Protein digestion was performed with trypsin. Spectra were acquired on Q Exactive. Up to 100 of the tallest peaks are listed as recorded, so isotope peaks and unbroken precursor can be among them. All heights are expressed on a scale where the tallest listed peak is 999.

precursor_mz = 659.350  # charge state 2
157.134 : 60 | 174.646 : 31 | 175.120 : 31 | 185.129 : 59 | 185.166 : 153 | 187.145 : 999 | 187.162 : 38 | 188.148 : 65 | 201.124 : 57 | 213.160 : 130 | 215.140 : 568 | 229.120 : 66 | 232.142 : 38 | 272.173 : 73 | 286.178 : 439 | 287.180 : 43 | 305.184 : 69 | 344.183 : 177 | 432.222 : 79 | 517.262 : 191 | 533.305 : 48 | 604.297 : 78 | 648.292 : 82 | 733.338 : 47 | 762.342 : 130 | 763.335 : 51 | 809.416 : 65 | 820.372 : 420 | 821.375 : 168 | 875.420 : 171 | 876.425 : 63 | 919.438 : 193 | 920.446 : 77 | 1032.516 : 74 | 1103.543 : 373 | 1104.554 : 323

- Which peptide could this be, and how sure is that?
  {"TLALVSESPDGTK": 0.99}

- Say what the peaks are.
  - 187.145: a2+
- 215.140: b2+
- 286.178: b3+
- 820.372: y8+
- 1103.543: y11+
- 1104.554: y11+ M+1
- 919.438: y9+
- 517.262: y5+
- 821.375: y8+ M+1
- 185.166: internal LV-CO
- 213.160: internal LV
- 604.297: y6+
- 920.446: y9+ M+1
- 1032.516: y10+
- 305.184: y3+
- 188.148: a2+ M+1
- 157.134: internal LA-CO
- 185.129: internal LA
- 733.338: y7+
- 287.180: b3+ M+1